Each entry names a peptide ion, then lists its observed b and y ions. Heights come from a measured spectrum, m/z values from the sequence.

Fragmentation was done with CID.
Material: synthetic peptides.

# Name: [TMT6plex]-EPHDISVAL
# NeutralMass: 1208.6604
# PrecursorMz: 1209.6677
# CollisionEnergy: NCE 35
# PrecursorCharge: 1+
mz|RelativeIntensity|Ion
359.213|6|b1
456.266|1|b2
593.324|8|b3
708.351|100|b4
754.409|1|y7
821.435|51|b5
851.462|43|y8
908.468|34|b6
1007.536|67|b7
1078.573|79|b8

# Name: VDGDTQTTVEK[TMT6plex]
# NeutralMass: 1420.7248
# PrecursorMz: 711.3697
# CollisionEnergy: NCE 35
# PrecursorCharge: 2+
mz|RelativeIntensity|Ion
272.124|3|b3
376.276|34|y1
387.151|4|b4
488.199|6|b5
505.318|100|y2
518.298|1|y7²⁺
575.811|4|y8²⁺
604.387|47|y3
616.257|28|b6
661.836|8|y10²⁺
705.434|23|y4
806.482|41|y5
818.353|10|b8
917.421|27|b9
934.541|17|y6
1035.588|6|y7
1046.464|12|b10
1150.615|2|y8

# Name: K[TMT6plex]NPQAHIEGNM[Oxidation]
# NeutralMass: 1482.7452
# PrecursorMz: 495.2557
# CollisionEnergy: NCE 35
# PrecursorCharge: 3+
mz|RelativeIntensity|Ion
166.053|6|y1
337.118|4|y3
349.213|8|b4²⁺
384.732|4|b5²⁺
453.261|10|b6²⁺
466.160|4|y4
472.308|35|b2
506.729|6|y9²⁺
509.803|8|b7²⁺
574.325|44|b8²⁺
602.835|10|b9²⁺
659.857|100|b10²⁺

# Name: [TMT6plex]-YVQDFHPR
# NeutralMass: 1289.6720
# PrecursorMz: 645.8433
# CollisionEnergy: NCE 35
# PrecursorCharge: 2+
mz|RelativeIntensity|Ion
272.172|6|y2
393.234|10|b1
409.231|2|y3
492.302|7|b2
510.261|3|b6²⁺
556.299|100|y4
558.787|1|b7²⁺
620.361|5|b3
671.326|2|y5
735.387|98|b4
799.385|6|y6
882.456|10|b5
898.453|9|y7
1019.515|12|b6
1116.568|2|b7

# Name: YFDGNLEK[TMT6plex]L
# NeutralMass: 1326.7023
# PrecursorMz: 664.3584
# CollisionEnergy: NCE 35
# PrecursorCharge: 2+
mz|RelativeIntensity|Ion
311.139|9|b2
426.166|12|b3
451.779|1|y6²⁺
483.187|4|b4
489.360|62|y2
509.293|8|y7²⁺
582.827|12|y8²⁺
597.230|12|b5
598.811|60|b8²⁺
618.402|100|y3
710.314|20|b6
731.486|37|y4
839.357|9|b7
845.529|11|y5
902.551|21|y6
1017.578|40|y7

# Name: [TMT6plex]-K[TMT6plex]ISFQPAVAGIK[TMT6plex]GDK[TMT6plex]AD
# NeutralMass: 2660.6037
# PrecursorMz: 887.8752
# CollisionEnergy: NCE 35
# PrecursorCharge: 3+
mz|RelativeIntensity|Ion
350.760|1|b2²⁺
394.276|3|b3²⁺
467.810|5|b4²⁺
531.839|26|b5²⁺
546.327|6|y6²⁺
562.340|32|y3
580.366|5|b6²⁺
587.428|16|b1
602.869|5|y7²⁺
615.884|32|b7²⁺
631.379|16|y8²⁺
665.418|20|b8²⁺
666.898|10|y9²⁺
677.367|4|y4
700.512|19|b2
716.432|8|y10²⁺
729.448|11|b10²⁺
734.388|18|y5
751.951|2|y11²⁺
785.990|4|b11²⁺
787.544|5|b3
800.477|28|y12²⁺
864.506|3|y13²⁺
934.613|9|b4
938.041|4|y14²⁺
964.619|28|b12²⁺
981.557|8|y15²⁺
993.129|5|b13²⁺
1038.099|7|y16²⁺
1050.643|100|b14²⁺
1062.671|24|b5
1091.646|13|y6
1159.724|3|b6
1204.730|3|y7
1230.761|6|b7
1261.752|13|y8
1329.829|8|b8
1332.789|14|y9
1400.867|7|b9
1431.857|3|y10
1457.888|2|b10
1502.894|1|y11
1570.972|3|b11
1599.947|6|y12

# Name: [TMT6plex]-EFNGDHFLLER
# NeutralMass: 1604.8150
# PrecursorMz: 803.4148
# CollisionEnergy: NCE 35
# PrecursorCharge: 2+
mz|RelativeIntensity|Ion
304.162|1|y2
359.213|11|b1
417.246|3|y3
465.246|18|y7²⁺
493.756|2|y8²⁺
506.281|4|b2
530.330|4|y4
538.754|19|b7²⁺
595.296|12|b8²⁺
620.324|7|b3
624.312|1|y10²⁺
651.838|4|b9²⁺
677.346|9|b4
716.359|8|b10²⁺
792.373|77|b5
814.457|100|y6
929.431|9|b6
986.505|9|y8
1076.500|5|b7
1100.548|9|y9
1189.584|5|b8
1247.617|12|y10
1302.668|3|b9
1431.711|12|b10

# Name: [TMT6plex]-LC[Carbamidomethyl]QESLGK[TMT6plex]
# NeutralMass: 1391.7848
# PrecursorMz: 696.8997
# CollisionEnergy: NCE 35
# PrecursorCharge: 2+
mz|RelativeIntensity|Ion
317.210|1|y4²⁺
343.254|36|b1
376.276|29|y1
433.297|49|y2
445.761|2|y6²⁺
503.285|26|b2
525.776|2|y7²⁺
546.381|26|y3
631.344|47|b3
633.413|100|y4
760.386|60|b4
762.456|36|y5
847.418|24|b5
890.514|22|y6
960.502|28|b6
1017.524|17|b7
1050.545|62|y7

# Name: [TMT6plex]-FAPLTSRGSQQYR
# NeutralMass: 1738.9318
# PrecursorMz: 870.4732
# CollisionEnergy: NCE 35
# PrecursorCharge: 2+
mz|RelativeIntensity|Ion
338.182|4|y2
377.239|66|b1
447.731|4|y7²⁺
448.276|87|b2
466.241|4|y3
501.800|2|b7²⁺
530.311|2|b8²⁺
541.771|1|y9²⁺
545.328|8|b3
573.827|3|b9²⁺
594.299|7|y4
598.313|1|y10²⁺
637.856|7|b10²⁺
646.839|32|y11²⁺
658.413|29|b4
681.331|8|y5
682.357|22|y12²⁺
701.886|25|b11²⁺
738.353|50|y6
759.460|17|b5
783.417|100|b12²⁺
846.492|45|b6
894.454|3|y7
981.486|5|y8
1002.593|21|b7
1059.615|4|b8
1082.534|4|y9
1146.647|6|b9
1195.618|3|y10
1274.705|11|b10
1292.671|18|y11
1363.708|5|y12
1402.764|8|b11
1565.827|61|b12

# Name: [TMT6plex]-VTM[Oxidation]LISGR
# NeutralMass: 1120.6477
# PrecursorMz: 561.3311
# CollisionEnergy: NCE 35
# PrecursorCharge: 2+
mz|RelativeIntensity|Ion
175.119|18|y1
232.140|8|y2
273.174|3|y5²⁺
319.172|18|y3
329.239|87|b1
397.215|2|y7²⁺
430.286|24|b2
432.257|19|y4
545.341|20|y5
577.322|19|b3
690.406|47|b4
692.376|9|y6
793.424|89|y7
803.490|100|b5
890.522|31|b6
947.543|28|b7

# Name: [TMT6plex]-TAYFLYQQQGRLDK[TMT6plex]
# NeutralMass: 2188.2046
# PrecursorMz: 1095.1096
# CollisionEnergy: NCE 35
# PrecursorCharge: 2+
mz|RelativeIntensity|Ion
376.276|29|y1
402.255|5|b2
491.303|4|y2
537.317|2|y7²⁺
565.318|16|b3
604.387|3|y3
682.878|2|y9²⁺
712.387|16|b4
739.420|2|y10²⁺
793.420|6|b11²⁺
812.954|5|y11²⁺
817.509|11|y5
825.471|29|b5
894.486|8|y12²⁺
907.475|100|b13²⁺
930.004|15|y13²⁺
945.568|6|y6
988.534|23|b6
1073.626|41|y7
1116.593|4|b7
1201.685|4|y8
1244.651|7|b8
1364.748|14|y9
1372.710|7|b9
1429.731|2|b10
1477.832|8|y10
1585.832|2|b11
1624.901|7|y11
1787.964|3|y12
1813.943|40|b13
1859.001|7|y13